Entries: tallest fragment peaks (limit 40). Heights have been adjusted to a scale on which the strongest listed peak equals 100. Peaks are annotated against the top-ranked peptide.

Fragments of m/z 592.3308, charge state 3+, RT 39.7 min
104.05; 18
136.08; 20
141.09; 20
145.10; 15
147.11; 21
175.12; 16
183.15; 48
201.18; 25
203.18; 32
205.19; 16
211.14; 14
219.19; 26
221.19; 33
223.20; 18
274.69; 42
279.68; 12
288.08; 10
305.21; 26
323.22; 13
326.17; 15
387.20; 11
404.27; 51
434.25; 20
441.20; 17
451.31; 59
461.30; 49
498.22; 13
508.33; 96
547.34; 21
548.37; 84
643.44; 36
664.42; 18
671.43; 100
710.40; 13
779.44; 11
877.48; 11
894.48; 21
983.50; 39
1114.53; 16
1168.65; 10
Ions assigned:
451.31	y1 +K[iTRAQ8plex]
548.37	y2 +P
274.69	y2^2
434.25	b1 +[iTRAQ8plex]-E
547.34	b2 +L
710.40	b3 +Y
983.50	b6 +ESG
1114.53	b7 +M
643.44	y3-18
104.05	imm M
136.08	imm Y
Likeliest peptide: [iTRAQ8plex]-ELYESGMIPK[iTRAQ8plex]
Match confidence: confident, 99%
Calculated mass: 1773.9796 Da
Bond coverage: 7 of 9
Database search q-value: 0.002
Organism: Penaeus vannamei
Measured neutral mass: 1773.971 Da

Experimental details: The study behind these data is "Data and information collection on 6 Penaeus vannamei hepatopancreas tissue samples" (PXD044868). Sample origin: Penaeus vannamei. Sample conditions: material: hepatopancreas; treatment: white spot syndrome virus infection; time: 12 h post infection. Proteins were subjected to digestion with trypsin. Recorded on Q Exactive HF.